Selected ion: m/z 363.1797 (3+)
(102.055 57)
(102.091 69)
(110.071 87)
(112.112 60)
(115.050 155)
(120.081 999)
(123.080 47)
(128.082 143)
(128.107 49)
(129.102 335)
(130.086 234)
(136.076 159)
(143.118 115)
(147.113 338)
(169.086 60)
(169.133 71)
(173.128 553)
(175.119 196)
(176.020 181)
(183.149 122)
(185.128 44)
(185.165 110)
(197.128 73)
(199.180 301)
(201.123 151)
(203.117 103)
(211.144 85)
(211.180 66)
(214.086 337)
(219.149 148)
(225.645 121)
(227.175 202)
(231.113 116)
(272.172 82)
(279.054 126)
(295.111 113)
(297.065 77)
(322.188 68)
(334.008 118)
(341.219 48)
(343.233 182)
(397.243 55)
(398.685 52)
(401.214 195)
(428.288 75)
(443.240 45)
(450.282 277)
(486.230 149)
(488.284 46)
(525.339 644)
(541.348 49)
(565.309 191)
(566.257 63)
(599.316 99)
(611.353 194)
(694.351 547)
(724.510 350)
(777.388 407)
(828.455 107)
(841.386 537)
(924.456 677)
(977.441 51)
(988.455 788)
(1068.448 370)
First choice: VFM(+15.99)EDFRK
ID confidence: 99%
Formula: C49H74N12O14S
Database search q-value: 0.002
Precursor neutral mass: 1086.517 Da
Cleavage: one end was not made by the enzyme
Peak annotations:
(102.055 57) <imm. E>
(102.091 69) <?>
(110.071 87) <?>
(112.112 60) <?>
(115.050 155) <?>
(120.081 999) <imm. F>
(123.080 47) <?>
(128.082 143) <?>
(128.107 49) <?>
(129.102 335) <y1-H2O>
(130.086 234) <y1-NH3>
(136.076 159) <?>
(143.118 115) <?>
(147.113 338) <y1>
(169.086 60) <?>
(169.133 71) <?>
(173.128 553) <?>
(175.119 196) <?>
(176.020 181) <?>
(183.149 122) <?>
(185.128 44) <?>
(185.165 110) <?>
(197.128 73) <?>
(199.180 301) <?>
(201.123 151) <?>
(203.117 103) <?>
(211.144 85) <?>
(211.180 66) <?>
(214.086 337) <?>
(219.149 148) <a2>
(225.645 121) <y3²⁺>
(227.175 202) <?>
(231.113 116) <?>
(272.172 82) <?>
(279.054 126) <?>
(295.111 113) <?>
(297.065 77) <?>
(322.188 68) <?>
(334.008 118) <?>
(341.219 48) <?>
(343.233 182) <?>
(397.243 55) <?>
(398.685 52) <?>
(401.214 195) <?>
(428.288 75) <?>
(443.240 45) <?>
(450.282 277) <y3>
(486.230 149) <?>
(488.284 46) <?>
(525.339 644) <?>
(541.348 49) <?>
(565.309 191) <y4>
(566.257 63) <?>
(599.316 99) <?>
(611.353 194) <?>
(694.351 547) <y5>
(724.510 350) <?>
(777.388 407) <y6-CH4SO>
(828.455 107) <?>
(841.386 537) <y6>
(924.456 677) <y7-CH4SO>
(977.441 51) <?>
(988.455 788) <y7>
(1068.448 370) <?>

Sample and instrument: Organism: Nicotiana benthamiana. Sample details: material: leaf nuclear fractions and isolated Cajal bodies; extract: fluorescence-activated sorted nuclei and particles, crosslink reversed; method: label-free, Orbitrap Exploris 480, top20 HCD; pooled peak list. The enzyme used for digestion was trypsin. Processing: isotope clusters collapsed and converted to charge 1; other peaks left as measured.